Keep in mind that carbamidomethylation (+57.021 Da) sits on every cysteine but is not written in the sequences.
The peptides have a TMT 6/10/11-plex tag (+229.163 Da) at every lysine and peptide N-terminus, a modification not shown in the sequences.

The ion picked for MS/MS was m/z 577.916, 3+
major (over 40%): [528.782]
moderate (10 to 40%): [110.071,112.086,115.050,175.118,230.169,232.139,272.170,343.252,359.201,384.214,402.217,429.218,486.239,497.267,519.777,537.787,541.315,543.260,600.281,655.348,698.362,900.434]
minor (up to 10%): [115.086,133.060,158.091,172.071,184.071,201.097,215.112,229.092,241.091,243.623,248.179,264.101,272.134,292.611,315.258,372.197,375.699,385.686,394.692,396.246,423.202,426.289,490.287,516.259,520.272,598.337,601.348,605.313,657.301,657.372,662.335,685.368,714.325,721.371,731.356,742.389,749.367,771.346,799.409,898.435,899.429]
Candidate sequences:
1. LM(+15.99)DGSGGGGGGGGGGT(+79.97)GR [secure]
Modified residues: oxidation on M2 and phosphorylation on T16
Formula: C60[13C]4H108N22[15N]O29PS
Cleavages seen: 9 of 17
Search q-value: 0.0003
Precursor neutral mass: 1730.726 Da
Stretches of unproven order: G14-T16
Assignments: y_1 175.118, y_2 232.139, y_5²⁺ 264.101, y_6²⁺ 292.611, b_1 343.252, b_2 490.287, b_3 605.313, b_4 662.335, b_5 749.367, y_1-NH3 158.091, y_2-NH3 215.112, y_4-H3PO4 372.197, y_5-H3PO4 429.218, y_6-H3PO4 486.239, y_6-H3PO4²⁺ 243.623, y_7-H3PO4 543.260, y_7-H3PO4²⁺ 272.134, y_8-H3PO4 600.281, y_9-H3PO4 657.301, y_10-H3PO4 714.325, y_11-H3PO4 771.346, b_2-CH4SO 426.289, b_3-CH4SO 541.315, b_4-CH4SO 598.337, b_5-CH4SO 685.368, b_5-H2O 731.356, b_6-CH4SO 742.389, b_7-CH4SO 799.409, a_1 315.258, a_5 721.371, GGG internal 172.071, GGGG internal 229.092, immonium R-NH3 112.086, whole tag 230.169

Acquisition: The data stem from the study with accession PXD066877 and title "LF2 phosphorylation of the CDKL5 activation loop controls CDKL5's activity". The biological source of the sample is Chlamydomonas reinhardtii. For digestion, trypsin was used. The technique used to fragment the peptides was HCD.